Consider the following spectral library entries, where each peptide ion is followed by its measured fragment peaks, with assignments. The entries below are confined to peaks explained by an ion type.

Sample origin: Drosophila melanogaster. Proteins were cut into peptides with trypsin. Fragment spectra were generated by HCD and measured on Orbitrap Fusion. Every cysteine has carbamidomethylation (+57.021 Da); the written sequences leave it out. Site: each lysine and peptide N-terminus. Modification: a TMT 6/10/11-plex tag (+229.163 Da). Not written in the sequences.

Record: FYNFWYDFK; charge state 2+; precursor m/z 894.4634
(120.081, 51) = F immonium; (136.076, 18) = Y immonium; (159.092, 18) = W immonium; (230.170, 100) = whole tag; (349.244, 12) = a1+; (376.275, 38) = y1+;
(377.238, 20) = b1+; (425.182, 8) = int(YNF); (523.343, 36) = y2+; (540.302, 10) = b2+; (626.351, 6) = a3+; (638.374, 8) = y3+;
(654.343, 31) = b3+; (801.415, 28) = b4+; (959.493, 5) = a5+; (987.502, 19) = b5+; (1134.583, 5) = y6+; (1265.576, 10) = b7+
Assignment confidence: 99%

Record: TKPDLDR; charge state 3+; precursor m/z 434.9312
(112.087, 11) = R-NH3 immonium; (158.092, 11) = y1-NH3+; (175.119, 100) = y1+; (230.170, 61) = whole tag; (273.119, 6) = y2-NH3+; (290.145, 4) = y2+;
(331.217, 7) = b1+; (344.741, 15) = b2++; (403.229, 40) = y3+; (441.198, 4) = int(PDLD); (450.781, 53) = b4++; (486.787, 6) = y6++;
(507.323, 8) = b5++; (518.254, 5) = y4+; (564.837, 16) = b6++; (598.282, 3) = y5-NH3+; (615.309, 10) = y5+
Assignment confidence: 99%

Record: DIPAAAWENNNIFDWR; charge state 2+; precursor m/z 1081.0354
(120.081, 11) = F immonium; (141.102, 4) = int(PA-CO); (158.092, 6) = y1-NH3+; (159.092, 31) = W immonium; (169.097, 7) = int(PA); (175.119, 19) = y1+;
(200.139, 4) = int(NI-CO); (228.133, 5) = int(NI); (230.170, 40) = whole tag; (240.134, 4) = int(PAA); (311.171, 7) = int(PAAA); (344.172, 8) = y2-NH3+;
(345.197, 98) = b1+; (361.198, 100) = y2+; (430.286, 29) = a2+; (458.281, 25) = b2+; (555.335, 7) = b3+; (626.371, 9) = b4+;
(697.409, 15) = b5+; (768.448, 18) = b6+; (850.423, 4) = y6+; (1083.567, 3) = b8+; (1084.573, 3) = b8+ isotope; (1703.780, 7) = y14+
Assignment confidence: 99%

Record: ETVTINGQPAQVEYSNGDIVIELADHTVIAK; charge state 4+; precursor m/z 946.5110
(110.071, 13) = H immonium; (136.076, 22) = Y immonium; (141.102, 24) = int(PA-CO); (169.097, 33) = int(PA); (172.072, 19) = int(NG); (183.113, 11) = int(TV-H2O);
(200.103, 9) = int(AQ); (200.139, 10) = int(IN-CO); (201.123, 11) = int(TV); (228.134, 10) = int(IN); (229.118, 12) = int(VE); (230.170, 25) = whole tag;
(287.099, 13) = int(NGD); (297.155, 100) = int(QPA); (300.130, 10) = int(NGQ); (359.213, 15) = b1+; (374.131, 15) = int(SNGD); (376.276, 37) = y1+;
(396.224, 17) = int(PAQV); (400.183, 8) = int(NGDI); (447.312, 41) = y2+; (460.260, 23) = b2+; (525.267, 11) = int(PAQVE); (531.333, 9) = a3+;
(559.329, 45) = b3+; (560.396, 44) = y3+; (642.365, 31) = b4-H2O+; (659.466, 28) = y4+; (660.376, 96) = b4+; (719.925, 13) = y11++;
(755.450, 18) = b5-H2O+; (760.512, 41) = y5+; (773.460, 49) = b5+; (887.504, 33) = b6+; (897.572, 28) = y6+; (912.027, 9) = y15++;
(944.525, 37) = b7+; (1012.603, 21) = y7+; (1044.589, 24) = a8+; (1055.554, 12) = b8-NH3+; (1072.583, 87) = b8+; (1083.637, 27) = y8+;
(1196.720, 15) = y9+; (1325.761, 24) = y10+; (1326.764, 26) = y10+ isotope; (1438.844, 25) = y11+; (1537.912, 10) = y12+; (1538.914, 11) = y12+ isotope
Assignment confidence: 99%